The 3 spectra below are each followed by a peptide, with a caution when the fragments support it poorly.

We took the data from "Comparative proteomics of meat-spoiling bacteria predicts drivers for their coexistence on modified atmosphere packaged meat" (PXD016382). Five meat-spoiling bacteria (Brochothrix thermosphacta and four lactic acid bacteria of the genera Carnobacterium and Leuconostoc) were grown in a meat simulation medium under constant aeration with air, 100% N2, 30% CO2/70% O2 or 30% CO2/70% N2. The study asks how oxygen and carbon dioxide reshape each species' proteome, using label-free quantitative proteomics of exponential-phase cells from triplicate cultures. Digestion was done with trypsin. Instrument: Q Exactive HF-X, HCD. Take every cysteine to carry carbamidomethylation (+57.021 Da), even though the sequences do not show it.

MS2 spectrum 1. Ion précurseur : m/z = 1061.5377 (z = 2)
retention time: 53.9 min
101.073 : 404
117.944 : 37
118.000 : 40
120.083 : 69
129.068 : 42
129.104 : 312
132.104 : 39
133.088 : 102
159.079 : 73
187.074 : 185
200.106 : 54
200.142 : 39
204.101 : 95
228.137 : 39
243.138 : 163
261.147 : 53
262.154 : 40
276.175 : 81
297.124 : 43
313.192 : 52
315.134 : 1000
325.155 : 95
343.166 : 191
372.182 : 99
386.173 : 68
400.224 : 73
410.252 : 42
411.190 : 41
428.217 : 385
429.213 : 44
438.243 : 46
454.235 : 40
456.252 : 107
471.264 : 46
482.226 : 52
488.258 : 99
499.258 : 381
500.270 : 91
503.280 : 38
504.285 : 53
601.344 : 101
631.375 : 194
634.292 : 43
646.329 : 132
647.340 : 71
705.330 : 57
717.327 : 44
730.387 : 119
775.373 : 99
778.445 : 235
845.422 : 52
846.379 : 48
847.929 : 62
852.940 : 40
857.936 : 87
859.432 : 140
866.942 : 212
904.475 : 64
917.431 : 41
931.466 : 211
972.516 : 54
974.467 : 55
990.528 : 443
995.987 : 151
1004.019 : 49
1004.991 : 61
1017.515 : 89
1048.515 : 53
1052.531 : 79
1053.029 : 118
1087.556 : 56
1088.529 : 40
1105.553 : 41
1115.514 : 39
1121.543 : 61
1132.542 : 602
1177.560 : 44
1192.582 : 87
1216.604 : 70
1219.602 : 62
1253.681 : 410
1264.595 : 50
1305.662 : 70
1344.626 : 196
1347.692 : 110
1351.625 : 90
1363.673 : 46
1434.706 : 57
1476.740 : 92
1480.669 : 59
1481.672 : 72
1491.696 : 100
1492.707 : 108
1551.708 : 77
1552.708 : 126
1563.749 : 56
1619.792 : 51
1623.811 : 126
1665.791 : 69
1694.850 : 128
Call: DAQIAFEKNDPDFKLEEI (prob. 0.99)
Organism: Brochothrix thermosphacta; Observed mass: 2121.061 Da; Residues the ladder does not order: P11-D12
Matched peaks: 132.104 -> y1, 261.147 -> y2, 503.280 -> y4, 631.375 -> y5, 778.445 -> y6, 990.528 -> y8, 1105.553 -> y9, 1219.602 -> y10, 1347.692 -> y11, 1476.740 -> y12, 1623.811 -> y13, 1694.850 -> y14, 847.929 -> y14^2+, 904.475 -> y15^2+, 1004.019 -> y17^2+, 187.074 -> b2, 315.134 -> b3, 428.217 -> b4, 499.258 -> b5, 646.329 -> b6, 775.373 -> b7, 1017.515 -> b9, 1132.542 -> b10, 1344.626 -> b12, 1491.696 -> b13, 1619.792 -> b14, 866.942 -> b15^2+, 931.466 -> b16^2+, 995.987 -> b17^2+, 243.138 -> y2-H2O, 372.182 -> y3-H2O, 972.516 -> y8-H2O, 1087.556 -> y9-H2O, 1088.529 -> y9-NH3, 297.124 -> b3-H2O, 411.190 -> b4-NH3, 482.226 -> b5-NH3, 1115.514 -> b10-NH3, 857.936 -> b15-H2O^2+, 159.079 -> a2, 400.224 -> a4, 471.264 -> a5, 1052.531 -> prec-H2O^2+, 1053.029 -> prec-NH3^2+, 200.106 -> int. AQ, 276.175 -> int. FK, 313.192 -> int. AQI, 488.258 -> int. PDFK, 504.285 -> int. DFKL, 601.344 -> int. PDFKL, 730.387 -> int. PDFKLE, 101.073 -> imm. Q, 120.083 -> imm. F, 1492.707 -> b13 13C

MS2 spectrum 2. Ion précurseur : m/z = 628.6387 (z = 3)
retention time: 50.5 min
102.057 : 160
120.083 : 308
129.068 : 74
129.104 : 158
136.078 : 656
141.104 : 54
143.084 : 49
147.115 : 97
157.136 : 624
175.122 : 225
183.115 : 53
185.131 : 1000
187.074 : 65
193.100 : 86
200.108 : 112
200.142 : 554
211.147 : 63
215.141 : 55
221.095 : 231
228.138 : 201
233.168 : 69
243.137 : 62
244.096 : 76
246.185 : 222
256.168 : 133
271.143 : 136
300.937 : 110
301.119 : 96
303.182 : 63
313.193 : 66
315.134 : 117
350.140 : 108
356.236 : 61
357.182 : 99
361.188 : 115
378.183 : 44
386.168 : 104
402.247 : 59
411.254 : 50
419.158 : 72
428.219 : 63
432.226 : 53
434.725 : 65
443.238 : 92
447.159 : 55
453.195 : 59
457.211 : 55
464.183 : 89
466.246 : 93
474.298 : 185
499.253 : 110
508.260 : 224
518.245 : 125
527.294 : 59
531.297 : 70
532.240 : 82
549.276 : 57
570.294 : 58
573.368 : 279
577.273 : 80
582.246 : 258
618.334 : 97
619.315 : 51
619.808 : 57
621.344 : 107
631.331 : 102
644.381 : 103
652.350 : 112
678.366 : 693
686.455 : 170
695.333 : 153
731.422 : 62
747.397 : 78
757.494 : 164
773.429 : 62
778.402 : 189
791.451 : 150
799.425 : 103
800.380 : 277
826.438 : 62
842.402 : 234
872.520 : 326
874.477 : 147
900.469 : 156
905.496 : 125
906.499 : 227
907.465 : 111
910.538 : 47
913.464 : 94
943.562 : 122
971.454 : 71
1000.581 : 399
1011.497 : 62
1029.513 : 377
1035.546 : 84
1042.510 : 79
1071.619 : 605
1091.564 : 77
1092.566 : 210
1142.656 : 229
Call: LTNHGYNIEFIEM(ox)MR (prob. 0.55); else LTNHGYNIEFIEMM(ox)R (prob. 0.45)
The peaks do not settle the modification site.
Organism: Brochothrix thermosphacta; Observed mass: 1882.894 Da
Matched peaks for the first candidate: 175.122 -> y1, 582.246 -> y4, 695.333 -> y5, 842.402 -> y6, 971.454 -> y7, 215.141 -> b2, 466.246 -> b4, 800.380 -> b7, 913.464 -> b8, 1042.510 -> b9, 518.245 -> y4-CH4SO, 631.331 -> y5-CH4SO, 778.402 -> y6-CH4SO, 102.057 -> imm. E, 120.083 -> imm. F, 136.078 -> imm. Y
Looks chimeric with: YGENLGLFGER, charge 2, m/z 627.82; its peaks: 221.095 -> b2, 350.140 -> b3, 361.188 -> y3, 464.183 -> b4, 508.260 -> y4, 577.273 -> b5, 621.344 -> y5, 678.366 -> y6, 791.451 -> y7, 905.496 -> y8, 1091.564 -> y10

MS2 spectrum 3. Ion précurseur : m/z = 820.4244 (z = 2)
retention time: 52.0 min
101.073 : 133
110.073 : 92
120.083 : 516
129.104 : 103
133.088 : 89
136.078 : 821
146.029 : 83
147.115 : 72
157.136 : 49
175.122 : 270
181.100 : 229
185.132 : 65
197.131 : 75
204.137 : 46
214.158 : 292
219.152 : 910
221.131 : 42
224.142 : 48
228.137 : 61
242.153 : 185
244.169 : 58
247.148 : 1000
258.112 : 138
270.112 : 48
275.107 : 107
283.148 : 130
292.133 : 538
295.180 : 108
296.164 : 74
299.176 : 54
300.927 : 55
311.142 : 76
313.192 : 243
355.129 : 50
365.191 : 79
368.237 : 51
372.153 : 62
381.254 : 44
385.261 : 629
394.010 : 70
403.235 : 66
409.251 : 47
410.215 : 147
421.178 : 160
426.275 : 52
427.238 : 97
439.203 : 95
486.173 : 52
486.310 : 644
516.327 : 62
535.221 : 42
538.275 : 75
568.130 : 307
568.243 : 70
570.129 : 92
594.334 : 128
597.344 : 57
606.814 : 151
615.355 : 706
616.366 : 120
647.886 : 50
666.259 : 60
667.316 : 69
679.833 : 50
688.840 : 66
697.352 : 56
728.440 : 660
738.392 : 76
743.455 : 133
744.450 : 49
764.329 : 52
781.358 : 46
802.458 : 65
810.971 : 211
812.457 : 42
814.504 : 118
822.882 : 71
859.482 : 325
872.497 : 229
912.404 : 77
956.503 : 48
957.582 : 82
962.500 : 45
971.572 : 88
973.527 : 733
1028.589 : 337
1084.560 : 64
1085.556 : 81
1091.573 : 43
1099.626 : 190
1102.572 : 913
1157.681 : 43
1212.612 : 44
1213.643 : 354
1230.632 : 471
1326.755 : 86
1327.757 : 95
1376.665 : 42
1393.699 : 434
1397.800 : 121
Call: VFYQENMIETPLR (prob. 0.99)
Organism: Brochothrix thermosphacta; Observed mass: 1638.834 Da; Residues the ladder does not order: V1-F2, P11-L12
Matched peaks: 175.122 -> y1, 385.261 -> y3, 486.310 -> y4, 615.355 -> y5, 728.440 -> y6, 859.482 -> y7, 973.527 -> y8, 1102.572 -> y9, 1230.632 -> y10, 1393.699 -> y11, 697.352 -> y11^2+, 247.148 -> b2, 410.215 -> b3, 538.275 -> b4, 667.316 -> b5, 781.358 -> b6, 912.404 -> b7, 368.237 -> y3-NH3, 597.344 -> y5-H2O, 956.503 -> y8-NH3, 1084.560 -> y9-H2O, 1212.612 -> y10-H2O, 606.814 -> y10-H2O^2+, 1376.665 -> y11-NH3, 688.840 -> y11-NH3^2+, 764.329 -> b6-NH3, 219.152 -> a2, 258.112 -> int. QE, 283.148 -> int. FY-CO, 292.133 -> int. YQ, 311.142 -> int. FY, 421.178 -> int. YQE, 439.203 -> int. FYQ, 535.221 -> int. YQEN, 101.073 -> imm. Q, 120.083 -> imm. F, 136.078 -> imm. Y, 1085.556 -> y9-H2O 13C
Looks chimeric with: QIALNAGVEGAVIVER, charge 2, m/z 819.98; its peaks: 242.153 -> b2, 313.192 -> b3, 403.235 -> y3, 426.275 -> b4, 743.455 -> y7, 872.497 -> y8, 971.572 -> y9, 1028.589 -> y10, 1099.626 -> y11, 1326.755 -> y13, 1397.800 -> y14